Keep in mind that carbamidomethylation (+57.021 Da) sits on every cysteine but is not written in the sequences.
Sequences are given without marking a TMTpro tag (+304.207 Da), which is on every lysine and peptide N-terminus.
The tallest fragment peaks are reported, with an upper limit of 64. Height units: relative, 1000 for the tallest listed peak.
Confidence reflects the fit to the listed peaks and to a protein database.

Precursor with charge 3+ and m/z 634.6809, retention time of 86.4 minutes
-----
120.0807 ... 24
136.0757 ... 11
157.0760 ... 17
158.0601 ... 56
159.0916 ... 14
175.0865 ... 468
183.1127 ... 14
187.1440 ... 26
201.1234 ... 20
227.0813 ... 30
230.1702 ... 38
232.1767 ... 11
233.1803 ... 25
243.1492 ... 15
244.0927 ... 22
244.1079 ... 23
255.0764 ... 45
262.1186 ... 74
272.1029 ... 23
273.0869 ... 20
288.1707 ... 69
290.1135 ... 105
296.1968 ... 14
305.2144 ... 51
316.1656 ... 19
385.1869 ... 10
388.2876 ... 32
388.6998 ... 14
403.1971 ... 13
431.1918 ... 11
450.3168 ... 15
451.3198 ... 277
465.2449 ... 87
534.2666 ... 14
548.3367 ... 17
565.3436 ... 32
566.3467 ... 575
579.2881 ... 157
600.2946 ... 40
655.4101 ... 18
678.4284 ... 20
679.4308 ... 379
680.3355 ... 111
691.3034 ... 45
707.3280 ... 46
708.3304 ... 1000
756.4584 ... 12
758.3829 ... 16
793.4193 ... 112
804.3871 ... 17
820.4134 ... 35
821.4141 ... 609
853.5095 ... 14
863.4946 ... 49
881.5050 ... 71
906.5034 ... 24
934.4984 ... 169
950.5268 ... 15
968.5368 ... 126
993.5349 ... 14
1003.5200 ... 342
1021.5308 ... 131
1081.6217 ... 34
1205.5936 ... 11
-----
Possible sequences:
1. CNEIISW[+15.9949]LDK [0.90]
Matched intensity: 81%
Bonds covered: 9 of 9
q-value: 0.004
Precursor neutral mass: 1901.021 Da
Residues the ladder does not order: none
Peaks accounted for:
159.09 imm(W)
183.11 int. IS-H2O
201.12 int. IS
244.09 int. NE
262.12 int. SW[+15.9949]-CO
272.10 int. SW[+15.9949]-H2O
288.17 int. W[+15.9949]L-CO
290.11 int. SW[+15.9949]
305.21 whole tag
316.17 int. W[+15.9949]L
385.19 int. ISW[+15.9949]-H2O
403.20 int. ISW[+15.9949]
431.19 int. W[+15.9949]LD
451.32 y1
465.24 b1
548.34 y2-H2O
566.35 y2
579.29 b2
679.43 y3
680.34 a3
691.30 b3-NH3
708.33 b3
793.42 a4
804.39 b4-NH3
821.41 b4
863.49 y4-H2O
881.51 y4
906.50 a5
934.50 b5
950.53 y5-H2O
968.54 y5
993.53 a6
1003.52 b6-H2O
1021.53 b6
1081.62 y6
1205.59 b7-H2O

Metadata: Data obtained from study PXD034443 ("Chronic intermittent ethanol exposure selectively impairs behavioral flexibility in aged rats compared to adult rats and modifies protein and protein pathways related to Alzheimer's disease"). The sample is from Rattus norvegicus. Experimental condition: material: hippocampus; time: aged (70 weeks old at start); tmt mix: ethanol gavage and water gavage rats; fraction: 7. Digested with trypsin. Instrument used: Q Exactive HF.